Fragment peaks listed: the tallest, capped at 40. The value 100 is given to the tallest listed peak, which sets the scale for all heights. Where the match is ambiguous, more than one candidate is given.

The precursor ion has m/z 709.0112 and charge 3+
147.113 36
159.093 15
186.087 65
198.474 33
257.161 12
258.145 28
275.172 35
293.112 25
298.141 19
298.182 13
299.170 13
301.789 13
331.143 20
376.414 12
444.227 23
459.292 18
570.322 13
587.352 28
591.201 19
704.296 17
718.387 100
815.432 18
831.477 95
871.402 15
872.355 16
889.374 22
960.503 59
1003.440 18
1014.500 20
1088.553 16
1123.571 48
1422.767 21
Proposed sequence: MSDEQIGQLYELMQAIQK
Confidence: 0.90
Close rivals: none in contention
PTMs: none | Elemental formula: C91H149N23O31S2 | Calculated monoisotopic mass: 2124.0231 Da | Precursor error: -5.3 ppm | Intensity explained: 76% | Bonds covered: 11 of 17 | Organism: Sordaria macrospora | Residues the ladder does not order: M1-Q5, G7-Q8, A15-I16
Ion assignments: {"y6": 718.387, "y7": 831.477, "int GQ": 186.087, "y8": 960.503, "y9": 1123.571, "y1": 147.113, "y2": 275.172, "y2-NH3": 258.145, "y5": 587.352, "int YE": 293.112, "int LMQA": 444.227, "b8": 889.374, "int MQA": 331.143, "b5": 591.201, "y4": 459.292, "b6": 704.296, "b8-NH3": 872.355, "int QIG": 299.170, "y5-NH3": 570.322, "y2-H2O": 257.161}

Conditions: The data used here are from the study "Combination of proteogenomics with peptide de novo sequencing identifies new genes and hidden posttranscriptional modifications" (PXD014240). Material from Sordaria macrospora was analysed. Conditions of this sample: strain: R19027 (wild type); genotype: wild type; genome: PRJNA391581; material: mycelium; time: 7 days; medium: BMM liquid medium; method: trypsin digestion, pH 8. The protein sample was treated with trypsin for digestion.